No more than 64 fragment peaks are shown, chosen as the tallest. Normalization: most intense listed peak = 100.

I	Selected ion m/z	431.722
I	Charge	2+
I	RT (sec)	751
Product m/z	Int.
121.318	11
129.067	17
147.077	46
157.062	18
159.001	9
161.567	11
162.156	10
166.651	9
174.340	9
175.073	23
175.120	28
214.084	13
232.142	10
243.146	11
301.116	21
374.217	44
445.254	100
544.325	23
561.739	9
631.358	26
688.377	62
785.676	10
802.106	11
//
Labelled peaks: 175.120 is y1 +R; 374.217 is y4 +GAA; 445.254 is y5 +A; 544.325 is y6 +V; 631.358 is y7 +S; 688.377 is y8 +G; 175.073 is b2 +SS; 157.062 is b2-H2O; 214.084 is b3-H2O; 301.116 is b4-H2O; 147.077 is a2; 129.067 is internal-AG
First choice: SSGSVAGAAR (confidence 0.99)
Modifications: none | Matched intensity: 79% | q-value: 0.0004 | Organism: Trichoplusia ni | Observed mass: 861.429 Da | Residues the ladder does not order: G7-A9

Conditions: The analysed material came from Trichoplusia ni. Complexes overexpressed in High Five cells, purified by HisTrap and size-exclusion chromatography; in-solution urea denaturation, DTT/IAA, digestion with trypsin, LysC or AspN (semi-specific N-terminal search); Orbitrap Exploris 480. Sample details: strain: High Five cells; material: purified recombinant human UBR4/KCMF1/CALM1 complex with copurified insect proteins; extract: HisTrap affinity and size-exclusion purification. The peptides result from digestion with trypsin. Peptides were fragmented with HCD and the spectra were recorded on Orbitrap Exploris 480.